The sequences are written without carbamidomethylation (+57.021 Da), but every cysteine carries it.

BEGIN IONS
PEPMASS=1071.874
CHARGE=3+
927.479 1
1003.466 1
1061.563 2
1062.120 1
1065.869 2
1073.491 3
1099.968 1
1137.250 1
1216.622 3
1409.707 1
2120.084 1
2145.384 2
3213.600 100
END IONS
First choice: SPPDQSAVPNTPPSTPVKLEEDLPQEPTSR
Match confidence: 60%
Could also be: -
Fragment assignments: 927.48 = y8, 1065.87 = parent-H2O^3+, 1216.62 = y22^2+, 2120.08 = y19, 3213.60 = parent

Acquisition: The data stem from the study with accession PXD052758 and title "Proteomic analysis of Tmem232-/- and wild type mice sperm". The sample originates from Mus musculus. Sample conditions: material: sperm from caudal epididymis; time: 8 weeks old; multiplexed genotypes: Tmem232 knockout and wild type. Enzyme: trypsin. Tandem mass spectra were obtained on timsTOF Pro. Fragment m/z values are singly charged equivalents where a charge could be assigned, and as recorded otherwise.